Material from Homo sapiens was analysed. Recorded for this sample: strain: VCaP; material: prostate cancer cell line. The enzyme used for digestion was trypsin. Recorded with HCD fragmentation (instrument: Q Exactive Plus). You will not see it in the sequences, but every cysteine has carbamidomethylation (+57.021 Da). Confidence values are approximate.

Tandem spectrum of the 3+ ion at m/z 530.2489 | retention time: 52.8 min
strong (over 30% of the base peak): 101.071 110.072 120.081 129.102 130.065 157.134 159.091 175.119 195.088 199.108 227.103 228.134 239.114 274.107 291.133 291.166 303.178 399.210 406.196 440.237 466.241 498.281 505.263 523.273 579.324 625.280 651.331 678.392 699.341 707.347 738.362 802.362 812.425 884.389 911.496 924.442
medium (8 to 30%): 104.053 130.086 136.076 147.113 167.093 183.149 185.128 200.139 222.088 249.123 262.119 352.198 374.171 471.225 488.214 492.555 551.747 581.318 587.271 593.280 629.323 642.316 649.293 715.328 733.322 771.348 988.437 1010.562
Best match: IPEFNWSQM(+15.99)HQR
Certainty: 99%
Mods: oxidation on M9
Elemental formula: C70H101N21O20S
Monoisotopic mass: 1587.7252 Da
Explained intensity: 38%
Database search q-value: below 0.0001
Protein match: Lipopolysaccharide-responsive and beige-like anchor protein (LRBA, P50851)
Species: Homo sapiens
Neutral mass: 1587.725 Da
Residues the ladder does not order: P2-E3
Identified fragments: Imm-Q at 101.071 | Imm-M at 104.053 | Imm-H at 110.072 | Imm-F at 120.081 | Imm-W at 159.091 | y1 at 175.119 | a2 at 183.149 | y2 at 303.178 | internal PEF at 374.171 | y3 at 440.237 | internal PEFN at 488.214 | y11 3+ at 492.555 | y4-CH4SO at 523.273 | y8 2+ at 551.747 | y4 at 587.271 | y9-CH4SO 2+ at 593.280 | y9 2+ at 625.280 | y5-CH4SO at 651.331 | y5 at 715.328 | y6-CH4SO at 738.362 | y6 at 802.362 | y7-CH4SO at 924.442 | y7 at 988.437